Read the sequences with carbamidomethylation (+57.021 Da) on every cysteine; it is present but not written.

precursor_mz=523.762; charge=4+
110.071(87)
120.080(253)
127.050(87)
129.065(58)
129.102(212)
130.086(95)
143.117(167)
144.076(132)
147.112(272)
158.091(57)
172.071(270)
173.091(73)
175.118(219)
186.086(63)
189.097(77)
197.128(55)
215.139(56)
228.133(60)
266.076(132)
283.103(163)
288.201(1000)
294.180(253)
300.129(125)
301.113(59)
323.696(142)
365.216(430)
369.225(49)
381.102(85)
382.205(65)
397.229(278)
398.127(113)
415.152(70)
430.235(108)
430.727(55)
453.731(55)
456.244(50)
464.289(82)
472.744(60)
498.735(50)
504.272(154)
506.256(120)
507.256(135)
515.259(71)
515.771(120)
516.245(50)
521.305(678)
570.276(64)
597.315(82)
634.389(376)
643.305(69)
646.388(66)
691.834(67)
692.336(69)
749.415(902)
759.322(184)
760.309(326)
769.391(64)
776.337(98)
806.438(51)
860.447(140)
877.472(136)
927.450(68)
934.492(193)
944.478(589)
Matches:
#1 VPQGVQTPFMTHQEHSIR (prob. 0.90)
PTMs: none
Monoisotopic mass: 2091.0320 Da
Bond coverage: 8 of 17
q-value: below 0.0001
From protein: Lysine-specific demethylase 9 (RSBN1, Q5VWQ0)
Position in protein: 329-346
Taxon: Homo sapiens
Neutral mass: 2091.019 Da
Order not shown by the fragments: V1-P2, Q3-G4, V5-T7, F9-T11, Q13-S16
What each peak is: 288.201: y2, 120.080: imm F, 175.118: y1, 110.071: imm H, 643.305: y10^2+, 692.336: y11^2+ iso1, 691.834: y11^2+, 382.205: b4, 769.391: y6, 158.091: y1-NH3, 453.731: y7^2+, 197.128: b2

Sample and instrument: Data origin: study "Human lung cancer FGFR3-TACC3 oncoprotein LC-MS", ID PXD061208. Derived from Homo sapiens. Experimental condition: strain: A549; material: cell lysate immunoprecipitate; extract: anti-FLAG immunoprecipitation. Digest: trypsin. Mass spectrometer Orbitrap Exploris 480, fragmentation HCD.